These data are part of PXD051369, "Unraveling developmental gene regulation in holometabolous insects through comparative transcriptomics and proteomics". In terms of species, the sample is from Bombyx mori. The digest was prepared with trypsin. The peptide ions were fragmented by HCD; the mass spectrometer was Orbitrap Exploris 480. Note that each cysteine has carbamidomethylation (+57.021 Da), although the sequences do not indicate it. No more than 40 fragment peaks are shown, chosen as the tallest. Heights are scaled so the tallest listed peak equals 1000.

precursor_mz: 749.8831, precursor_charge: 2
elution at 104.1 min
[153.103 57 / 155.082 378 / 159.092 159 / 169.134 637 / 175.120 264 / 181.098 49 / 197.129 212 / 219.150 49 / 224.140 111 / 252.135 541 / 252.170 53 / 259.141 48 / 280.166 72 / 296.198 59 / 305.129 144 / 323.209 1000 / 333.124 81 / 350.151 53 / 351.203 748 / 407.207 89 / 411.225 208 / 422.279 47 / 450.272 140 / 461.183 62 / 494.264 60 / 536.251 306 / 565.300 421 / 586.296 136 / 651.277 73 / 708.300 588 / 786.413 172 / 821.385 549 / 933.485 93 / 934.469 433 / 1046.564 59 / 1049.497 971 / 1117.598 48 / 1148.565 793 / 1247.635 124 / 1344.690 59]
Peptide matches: {"[+26.0157]-AGPVVDILGDEMTR": "90%"}
Calculated mass: 1497.7497 Da | Precursor error: +1.3 ppm | Matched intensity: 87% | Backbone bonds with an ion: 11 of 13 | Precursor neutral mass: 1497.752 Da | Order taken from the database: A1-G2, M12-T13
Annotated peaks:
155.082,b(2)
169.134,internal PV-CO
175.120,y(1)
197.129,internal PV
224.140,a(3)
252.135,b(3)
259.141,y(2)-NH3
296.198,internal PVV
323.209,a(4)
351.203,b(4)
407.207,y(3)
411.225,internal PVVD
422.279,a(5)
450.272,b(5)
536.251,y(4)
565.300,b(6)
651.277,y(5)
708.300,y(6)
821.385,y(7)
934.469,y(8)
1049.497,y(9)
1148.565,y(10)
1247.635,y(11)
1344.690,y(12)